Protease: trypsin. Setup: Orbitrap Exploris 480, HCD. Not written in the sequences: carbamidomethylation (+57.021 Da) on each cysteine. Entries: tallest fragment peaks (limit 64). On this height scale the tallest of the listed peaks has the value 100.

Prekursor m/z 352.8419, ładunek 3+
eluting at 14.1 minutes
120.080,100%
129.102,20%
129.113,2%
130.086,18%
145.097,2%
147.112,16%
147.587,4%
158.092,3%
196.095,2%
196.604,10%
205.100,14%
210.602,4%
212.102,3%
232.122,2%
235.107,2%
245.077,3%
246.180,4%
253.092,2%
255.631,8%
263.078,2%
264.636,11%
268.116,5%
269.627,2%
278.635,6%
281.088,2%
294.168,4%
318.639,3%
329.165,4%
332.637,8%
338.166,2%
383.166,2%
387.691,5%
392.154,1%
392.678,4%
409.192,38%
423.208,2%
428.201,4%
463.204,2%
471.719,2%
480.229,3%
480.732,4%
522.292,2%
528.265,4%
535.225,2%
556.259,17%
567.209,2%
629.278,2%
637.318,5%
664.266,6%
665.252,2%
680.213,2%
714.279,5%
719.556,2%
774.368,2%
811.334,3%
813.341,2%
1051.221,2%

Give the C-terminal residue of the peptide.
Lysine [K].

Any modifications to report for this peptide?
No reportable modification.

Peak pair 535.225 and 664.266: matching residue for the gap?
The separation is 129.041, consistent with glutamate (E) at residue mass 129.043.

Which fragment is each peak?
120.080 (Imm-F) | 129.102 (y1-H2O) | 130.086 (y1-NH3) | 147.112 (y1) | 210.602 (b4²⁺) | 212.102 (b2) | 245.077 (internal DE) | 246.180 (y2) | 253.092 (internal HD) | 268.116 (b5²⁺) | 332.637 (b6²⁺) | 387.691 (y6²⁺) | 423.208 (y7²⁺) | 471.719 (y8-NH3²⁺) | 480.229 (y8²⁺) | 480.732 (y8²⁺ 13C) | 522.292 (y4) | 535.225 (b5) | 637.318 (y5) | 664.266 (b6) | 774.368 (y6) | 811.334 (b7)

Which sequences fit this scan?
1. PNAHDEFVK (99%)